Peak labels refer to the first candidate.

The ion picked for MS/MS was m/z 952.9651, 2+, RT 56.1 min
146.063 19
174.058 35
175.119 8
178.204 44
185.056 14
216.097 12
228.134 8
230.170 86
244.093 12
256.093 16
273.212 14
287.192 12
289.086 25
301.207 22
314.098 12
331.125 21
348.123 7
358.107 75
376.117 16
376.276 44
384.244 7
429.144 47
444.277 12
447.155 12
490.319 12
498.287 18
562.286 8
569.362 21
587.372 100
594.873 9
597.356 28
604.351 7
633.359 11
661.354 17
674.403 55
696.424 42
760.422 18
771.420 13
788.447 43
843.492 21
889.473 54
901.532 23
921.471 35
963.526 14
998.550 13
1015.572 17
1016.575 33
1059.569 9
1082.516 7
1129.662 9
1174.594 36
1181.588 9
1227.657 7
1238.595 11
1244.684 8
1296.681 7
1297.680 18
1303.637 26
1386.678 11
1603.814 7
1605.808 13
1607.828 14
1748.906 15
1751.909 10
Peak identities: y1 +K(tmt) at 376.276 | y2 +N at 490.319 | y3 +P at 587.372 | y4 +S at 674.403 | y5 +N at 788.447 | y6 +L at 901.532 | y7 +N at 1015.572 | b1 +(ac)-M at 174.058 | b2 +D at 289.086 | b3 +S at 376.117 | b4 +A at 447.155 | y3-H2O at 569.362 | y5-NH3 at 771.420 | y7-NH3 at 998.550 | b3-H2O at 358.107 | b4-H2O at 429.144 | a1 at 146.063 | a3 at 348.123 | internal SQD at 331.125 | intact tag at 230.170
Likeliest peptide: (ac)-MDSASQDINLNSPNK(tmt)
Chance of being right: 99%
Mods: acetylation on the N-terminus and a TMT 6/10/11-plex tag on K15
Formula: C75[13C]4H130N21[15N]O30S
Error: +0.4 ppm
Explained intensity: 48%
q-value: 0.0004
Protein match: Tumor protein D54 (Tpd52l2, Q9CYZ2)
Position in protein: 1-15
Protein's organism: Mus musculus
Precursor neutral mass: 1903.916 Da
Residues whose order the peaks leave open: S5-I8

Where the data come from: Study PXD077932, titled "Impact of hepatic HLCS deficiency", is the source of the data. Species: Mus musculus. Sample conditions: run type: fraction series; material: liver; genotype: Hlcs floxed; time: 24 h fasted; tmt mix: eGFP-injected control and iCre-injected Hlcs liver knockout; fraction: 24. Protease used: trypsin. The fragmentation method was HCD, and the measurements were made on Orbitrap Fusion Lumos.